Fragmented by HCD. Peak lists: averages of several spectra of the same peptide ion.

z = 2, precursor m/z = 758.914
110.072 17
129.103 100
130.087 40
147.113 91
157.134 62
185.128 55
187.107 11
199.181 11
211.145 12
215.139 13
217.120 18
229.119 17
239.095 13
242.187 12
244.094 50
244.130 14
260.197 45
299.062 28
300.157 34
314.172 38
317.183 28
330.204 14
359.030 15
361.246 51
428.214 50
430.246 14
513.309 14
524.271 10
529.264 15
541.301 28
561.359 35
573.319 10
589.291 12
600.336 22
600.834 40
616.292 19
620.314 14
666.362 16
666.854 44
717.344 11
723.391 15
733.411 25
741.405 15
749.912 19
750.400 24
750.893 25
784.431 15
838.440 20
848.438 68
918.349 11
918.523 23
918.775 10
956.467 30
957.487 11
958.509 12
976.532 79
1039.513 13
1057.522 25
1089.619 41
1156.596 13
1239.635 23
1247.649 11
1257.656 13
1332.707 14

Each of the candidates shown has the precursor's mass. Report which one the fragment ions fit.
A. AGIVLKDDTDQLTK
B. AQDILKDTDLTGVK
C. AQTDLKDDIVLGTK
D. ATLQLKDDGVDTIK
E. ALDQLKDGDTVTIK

E, sequence ALDQLKDGDTVTIK. b and y ion matches: 4 for A, 9 for B, 3 for C, 6 for D and 20 for E.

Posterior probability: 0.99
Ion assignments:
m/z 147.11: y1 +K
m/z 260.20: y2 +I
m/z 361.25: y3 +T
m/z 561.36: y5 +TV
m/z 733.41: y7 +GD
m/z 848.44: y8 +D
m/z 976.53: y9 +K
m/z 1089.62: y10 +L
m/z 1332.71: y12 +DQ
m/z 666.85: y12++
m/z 723.39: y13++ +L
m/z 185.13: b2 +AL
m/z 300.16: b3 +D
m/z 428.21: b4 +Q
m/z 541.30: b5 +L
m/z 784.43: b7 +KD
m/z 956.47: b9 +GD
m/z 1057.52: b10 +T
m/z 529.26: b10++
m/z 1156.60: b11 +V
m/z 129.10: y1-H2O
m/z 130.09: y1-NH3
m/z 242.19: y2-H2O
m/z 958.51: y9-H2O
m/z 600.34: y11-H2O++
m/z 600.83: y11-NH3++
m/z 524.27: b5-NH3
m/z 1039.51: b10-H2O
m/z 1239.64: b12-H2O
m/z 620.31: b12-H2O++
m/z 157.13: a2
m/z 513.31: a5
m/z 749.91: p-H2O++
m/z 750.40: p-NH3++
m/z 215.14: int. TI
m/z 229.12: int. LD
m/z 244.09: int. DQ
m/z 244.13: int. KD
m/z 750.89: p-NH3++ M+1